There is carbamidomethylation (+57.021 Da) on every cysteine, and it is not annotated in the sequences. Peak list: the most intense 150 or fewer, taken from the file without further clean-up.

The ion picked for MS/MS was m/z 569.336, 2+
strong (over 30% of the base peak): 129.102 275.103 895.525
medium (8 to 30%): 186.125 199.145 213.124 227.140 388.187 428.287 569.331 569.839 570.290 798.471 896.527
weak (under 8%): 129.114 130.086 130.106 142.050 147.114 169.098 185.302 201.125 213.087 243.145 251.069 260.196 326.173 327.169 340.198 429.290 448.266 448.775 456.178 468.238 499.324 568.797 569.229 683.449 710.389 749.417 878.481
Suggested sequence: GGKPDLAAPALK
Confidence in the match: firm, 99%
Monoisotopic mass: 1136.6554 Da; Matched intensity: 56%; Precursor neutral mass: 1136.657 Da; Stretches of unproven order: G1-K3, L6-A7, P9-A10
Peak labels:
147.114 y1
260.196 y2
428.287 y4
499.324 y5
683.449 y7
798.471 y8
895.525 y9
448.266 y9^2
243.145 b3
340.198 b4
710.389 b8
878.481 b10
129.102 y1-H2O
130.086 y1-NH3
326.173 PDL internal
130.106 y1-H2O+i
429.290 y4+i
896.527 y9+i

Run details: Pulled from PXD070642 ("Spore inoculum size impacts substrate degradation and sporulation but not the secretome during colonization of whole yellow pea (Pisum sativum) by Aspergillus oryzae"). Species in the dataset: Lathyrus oleraceus and Aspergillus oryzae RIB40. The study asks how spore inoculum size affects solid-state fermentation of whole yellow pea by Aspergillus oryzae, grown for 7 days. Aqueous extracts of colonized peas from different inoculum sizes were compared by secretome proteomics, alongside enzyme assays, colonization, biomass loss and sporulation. Sample details: material: aqueous extract of colonized pea; time: 7 days; medium: whole yellow pea (solid-state fermentation). The proteins had been digested by trypsin. MS/MS acquired on Orbitrap Exploris 480.